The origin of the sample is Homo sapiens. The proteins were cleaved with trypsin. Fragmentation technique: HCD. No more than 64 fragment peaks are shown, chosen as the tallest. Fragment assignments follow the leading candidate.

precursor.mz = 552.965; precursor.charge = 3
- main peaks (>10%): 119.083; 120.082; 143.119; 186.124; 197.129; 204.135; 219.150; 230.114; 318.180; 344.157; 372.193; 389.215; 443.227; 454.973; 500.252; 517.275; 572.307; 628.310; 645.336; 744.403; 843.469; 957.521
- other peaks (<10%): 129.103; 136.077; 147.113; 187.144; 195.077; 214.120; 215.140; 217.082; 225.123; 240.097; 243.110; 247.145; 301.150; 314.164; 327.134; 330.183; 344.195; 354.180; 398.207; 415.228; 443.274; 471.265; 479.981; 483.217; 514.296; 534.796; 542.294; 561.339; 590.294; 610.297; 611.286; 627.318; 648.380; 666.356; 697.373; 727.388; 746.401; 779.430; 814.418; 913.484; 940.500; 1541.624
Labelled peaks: Imm-F at 120.082, y1-H2O+ at 129.103, y1+ at 147.113, y2-H2O+ at 186.124, a2+ at 197.129, y2+ at 204.135, int. NV at 214.120, int. FV-CO at 219.150, b2+ at 225.123, int. TQ at 230.114, int. QN at 243.110, int. FV at 247.145, y3-NH3+ at 301.150, y3+ at 318.180, int. TQN at 344.157, a3+ at 344.195, b3-H2O+ at 354.180, b3+ at 372.193, y4+ at 389.215, int. VTQN at 443.227, b4+ at 471.265, y5-NH3+ at 500.252, y5+ at 517.275, b5+ at 572.307, y6-NH3+ at 628.310, y6+ at 645.336, y7+ at 744.403, b7+ at 814.418, y8+ at 843.469, b8+ at 913.484, y9-NH3+ at 940.500, y9+ at 957.521
Sequences that fit:
- [-17.0265]-QLFVTQNVVQQANGK 99%
Molecular formula: C73H117N21O23; Calculated mass: 1655.8631 Da; Intensity explained: 76%; Backbone bonds with an ion: 13 of 14; Neutral mass: 1655.873 Da; Order not fixed by the main ion series: Q1-L2